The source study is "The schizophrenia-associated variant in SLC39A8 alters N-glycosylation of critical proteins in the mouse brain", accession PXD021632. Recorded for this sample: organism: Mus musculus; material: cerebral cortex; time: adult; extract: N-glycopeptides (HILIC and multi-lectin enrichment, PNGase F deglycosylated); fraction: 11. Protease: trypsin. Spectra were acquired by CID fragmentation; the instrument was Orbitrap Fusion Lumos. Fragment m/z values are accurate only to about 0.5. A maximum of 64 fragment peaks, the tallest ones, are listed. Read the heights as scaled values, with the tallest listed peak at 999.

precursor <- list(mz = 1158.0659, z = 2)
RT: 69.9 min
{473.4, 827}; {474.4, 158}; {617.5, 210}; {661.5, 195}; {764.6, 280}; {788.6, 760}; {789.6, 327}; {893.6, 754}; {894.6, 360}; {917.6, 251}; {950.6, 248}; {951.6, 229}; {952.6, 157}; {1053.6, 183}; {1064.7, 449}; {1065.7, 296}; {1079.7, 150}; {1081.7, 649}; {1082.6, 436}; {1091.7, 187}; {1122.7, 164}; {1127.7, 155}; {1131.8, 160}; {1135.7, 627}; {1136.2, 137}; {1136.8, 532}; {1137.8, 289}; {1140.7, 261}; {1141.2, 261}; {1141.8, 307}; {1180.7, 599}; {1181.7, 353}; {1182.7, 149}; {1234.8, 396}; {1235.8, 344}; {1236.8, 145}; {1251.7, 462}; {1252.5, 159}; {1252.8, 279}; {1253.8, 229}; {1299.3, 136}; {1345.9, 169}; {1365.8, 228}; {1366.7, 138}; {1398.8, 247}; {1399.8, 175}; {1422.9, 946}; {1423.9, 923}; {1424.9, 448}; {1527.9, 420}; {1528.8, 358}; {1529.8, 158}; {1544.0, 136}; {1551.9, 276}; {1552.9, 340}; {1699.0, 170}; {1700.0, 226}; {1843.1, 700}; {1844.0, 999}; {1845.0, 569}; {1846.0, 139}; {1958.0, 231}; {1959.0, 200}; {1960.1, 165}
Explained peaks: 788.6 [y8] | 917.6 [y9] | 1064.7 [y10] | 1135.7 [y11] | 1234.8 [y12] | 1365.8 [y13] | 1422.9 [y14] | 1551.9 [y15] | 1699.0 [y16] | 1843.1 [y18] | 1958.0 [y19] | 473.4 [b2] | 617.5 [b4] | 764.6 [b5] | 893.6 [b6] | 950.6 [b7] | 1081.7 [b8] | 1180.7 [b9] | 1251.7 [b10] | 1398.8 [b11] | 1527.9 [b12] | 1053.6 [a8] | 474.4 [b2 13C] | 789.6 [y8 13C] | 894.6 [b6 13C] | 1065.7 [y10 13C] | 1082.6 [b8 13C] | 1181.7 [b9 13C] | 1235.8 [y12 13C] | 1366.7 [y13 13C] | 1399.8 [b11 13C] | 1423.9 [y14 13C] | 1528.8 [b12 13C] | 1959.0 [y19 13C]
Shortlist:
1. [+229.1629]-QN[+0.9840]GSFEGMVAFEGMVAAALR (prob. 0.98)
Modifications: a TMT 6/10/11-plex tag on the N-terminus and deamidation on N2; Elemental formula: C98[13C]4H160N25[15N]O31S2; Precursor mass error: -5.0 ppm; Backbone bonds with an ion: 11 of 19; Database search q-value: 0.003; Order taken from the database: G3-S4, G13-R20